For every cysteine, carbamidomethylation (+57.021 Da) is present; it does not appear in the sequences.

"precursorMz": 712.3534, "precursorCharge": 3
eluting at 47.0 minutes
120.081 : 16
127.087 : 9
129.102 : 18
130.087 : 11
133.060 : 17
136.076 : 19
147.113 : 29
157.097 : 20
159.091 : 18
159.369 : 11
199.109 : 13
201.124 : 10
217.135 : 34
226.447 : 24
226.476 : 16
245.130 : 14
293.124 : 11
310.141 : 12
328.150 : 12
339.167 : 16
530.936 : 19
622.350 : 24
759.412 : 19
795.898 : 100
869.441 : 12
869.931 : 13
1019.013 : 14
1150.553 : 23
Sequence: VGSGPFPTELFDEHGAYLAK (90%)
Chemical formula: C99H143N23O30; Intensity explained: 69%; Measured neutral mass: 2134.038 Da; Order not shown by the fragments: V1-G2, S3-P5, P7-L10, F11-E13, G15-A19
Matched peaks: 120.08 [imm. F], 129.10 [a2], 130.09 [y1-NH3], 136.08 [imm. Y], 147.11 [y1], 157.10 [b2], 199.11 [int(PT)], 201.12 [y2-NH3], 217.14 [int(PF-CO)], 245.13 [int(PF)], 310.14 [int(PTE-H2O)], 328.15 [int(PTE)], 622.35 [y6], 759.41 [y7], 795.90 [y14(2+)], 869.44 [y15(2+)], 1150.55 [y10]

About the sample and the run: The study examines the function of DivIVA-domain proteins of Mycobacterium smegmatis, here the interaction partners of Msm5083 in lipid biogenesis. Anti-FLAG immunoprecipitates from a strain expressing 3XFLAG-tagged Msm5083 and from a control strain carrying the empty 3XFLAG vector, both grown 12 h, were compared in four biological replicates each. The sample: organism: Mycobacterium smegmatis; material: cell lysate immunoprecipitate; treatment: anti-FLAG pull-down; time: 12 h growth. The digestion used trypsin. Fragmentation: HCD; instrument: orbitrap.